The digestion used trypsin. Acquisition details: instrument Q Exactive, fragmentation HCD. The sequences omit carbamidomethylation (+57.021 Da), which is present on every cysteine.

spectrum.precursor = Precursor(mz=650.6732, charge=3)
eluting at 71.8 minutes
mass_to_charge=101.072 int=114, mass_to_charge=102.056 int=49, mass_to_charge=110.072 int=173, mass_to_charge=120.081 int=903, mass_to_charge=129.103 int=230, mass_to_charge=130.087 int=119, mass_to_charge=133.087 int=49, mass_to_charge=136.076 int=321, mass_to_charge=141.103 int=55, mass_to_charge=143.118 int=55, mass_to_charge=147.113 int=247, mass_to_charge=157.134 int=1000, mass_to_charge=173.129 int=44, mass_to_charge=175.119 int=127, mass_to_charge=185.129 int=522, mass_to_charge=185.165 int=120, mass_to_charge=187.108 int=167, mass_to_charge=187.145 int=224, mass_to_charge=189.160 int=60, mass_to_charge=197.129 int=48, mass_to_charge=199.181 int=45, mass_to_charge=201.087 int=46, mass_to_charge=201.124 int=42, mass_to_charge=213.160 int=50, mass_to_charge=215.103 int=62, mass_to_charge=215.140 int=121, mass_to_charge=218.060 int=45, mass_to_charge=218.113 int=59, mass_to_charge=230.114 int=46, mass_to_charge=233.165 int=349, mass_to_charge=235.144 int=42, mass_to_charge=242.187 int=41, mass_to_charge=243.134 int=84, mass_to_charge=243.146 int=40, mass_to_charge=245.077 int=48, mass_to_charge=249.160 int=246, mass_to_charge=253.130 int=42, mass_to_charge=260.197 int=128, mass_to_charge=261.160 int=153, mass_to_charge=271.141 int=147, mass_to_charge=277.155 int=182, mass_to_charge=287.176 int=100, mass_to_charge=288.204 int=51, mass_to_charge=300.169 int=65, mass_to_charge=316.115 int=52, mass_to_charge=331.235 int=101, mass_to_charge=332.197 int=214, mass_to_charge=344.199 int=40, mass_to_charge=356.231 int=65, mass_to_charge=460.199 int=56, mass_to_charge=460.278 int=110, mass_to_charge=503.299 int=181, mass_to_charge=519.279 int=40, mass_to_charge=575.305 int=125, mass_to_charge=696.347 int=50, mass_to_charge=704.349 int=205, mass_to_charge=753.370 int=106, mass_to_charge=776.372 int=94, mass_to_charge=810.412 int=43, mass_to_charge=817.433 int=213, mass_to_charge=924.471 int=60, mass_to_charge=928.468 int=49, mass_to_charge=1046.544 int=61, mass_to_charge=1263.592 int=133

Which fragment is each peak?
a2 157.134 | F immonium 120.081 | b2 185.129 | int LF-CO 233.165 | y1 147.113 | y1-H2O 129.103 | b3 332.197 | y7 817.433 | y6 704.349 | int FLK[GG] 503.299 | int LF 261.160 | y11 1263.592 | y2 260.197 | y5 575.305 | int LE-CO 215.140 | y1-NH3 130.087 | Q immonium 101.072 | y4 460.278 | y12²⁺ 753.370 | y3 331.235 | int LE 243.134 | int K[GG]G 300.169 | int LK[GG] 356.231 | y9 1046.544 | int K[GG]GC 460.199 | int DEA 316.115 | y8-NH3 928.468 | E immonium 102.056 | int ED 245.077 | int TQ 230.114 | int EA 201.087 | int GC 218.060 | y2-H2O 242.187

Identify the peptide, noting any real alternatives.
ALFLK[GG]GCTQLEDEALK
Estimated confidence: 99%

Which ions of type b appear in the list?
b2 and b3.